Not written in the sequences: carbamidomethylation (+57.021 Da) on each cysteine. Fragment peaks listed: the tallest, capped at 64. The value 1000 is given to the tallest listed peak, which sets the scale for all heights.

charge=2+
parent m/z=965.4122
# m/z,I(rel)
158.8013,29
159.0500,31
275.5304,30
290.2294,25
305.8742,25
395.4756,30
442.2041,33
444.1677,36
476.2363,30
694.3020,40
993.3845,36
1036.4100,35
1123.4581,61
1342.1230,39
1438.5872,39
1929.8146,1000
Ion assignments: y4+ = 476.24 | y10+ = 1036.41 | y14+ = 1438.59 | b6+ = 694.30 | parent+ = 1929.81
Top candidate: KSEFSDLSGGDSDEEAEK, 90%
Modifications: none | Calculated monoisotopic mass: 1928.8123 Da | Mass error: -1.3 ppm | Protein match: DNA topoisomerase 2 top-2 (top-2, Q23670) | Position in protein: 1411-1428 | Organism: Caenorhabditis elegans | Order not shown by the fragments: K1-F4, S5-D6, L7-S8, G9-E14, E15-K18

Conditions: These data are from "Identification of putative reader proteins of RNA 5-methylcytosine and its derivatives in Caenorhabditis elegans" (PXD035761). Organism of origin: Caenorhabditis elegans. Sample conditions: material: whole worm lysate, RNA bait pulldown; time: gravid adult; medium: NGM plates with E. coli HB101. Proteins were cut into peptides with trypsin. Mass spectrometer used: Q Exactive. Multiply charged fragments may be listed at their singly charged m/z, since the data were charge-deconvoluted.